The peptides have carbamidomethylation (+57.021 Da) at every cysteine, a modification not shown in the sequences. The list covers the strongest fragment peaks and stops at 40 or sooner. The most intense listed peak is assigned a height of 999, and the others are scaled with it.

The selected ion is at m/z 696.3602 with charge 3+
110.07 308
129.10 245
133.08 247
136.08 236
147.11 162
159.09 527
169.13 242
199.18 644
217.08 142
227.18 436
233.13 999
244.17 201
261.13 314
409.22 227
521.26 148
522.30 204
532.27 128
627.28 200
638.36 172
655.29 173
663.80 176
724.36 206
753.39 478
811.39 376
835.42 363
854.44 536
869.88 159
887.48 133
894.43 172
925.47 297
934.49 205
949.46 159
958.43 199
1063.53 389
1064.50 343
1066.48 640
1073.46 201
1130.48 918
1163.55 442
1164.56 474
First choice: TDYDKLVVEVATDGSIHPK
Chance of being right: 99%
Formula: C92H147N23O32; Mass error: +0.2 ppm; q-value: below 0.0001; Observed mass: 2086.059 Da; Residues the ladder does not order: T1-D2, Y3-V7, G14-H17
Assigned peaks:
147.11: y(1)
244.17: y(2)
638.36: y(6)
753.39: y(7)
854.44: y(8)
925.47: y(9)
217.08: b(2)
835.42: b(7)
934.49: b(8)
1063.53: b(9)
532.27: b(9)++
129.10: y(1)-H2O
110.07: Imm-H
136.08: Imm-Y

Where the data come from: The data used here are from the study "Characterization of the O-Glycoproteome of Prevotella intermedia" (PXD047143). Taxonomy: Prevotella intermedia ATCC 25611 = DSM 20706. Experimental condition: strain: ATCC 25611. Digestion enzyme: trypsin. What were the spectra measured on? Orbitrap Fusion Lumos.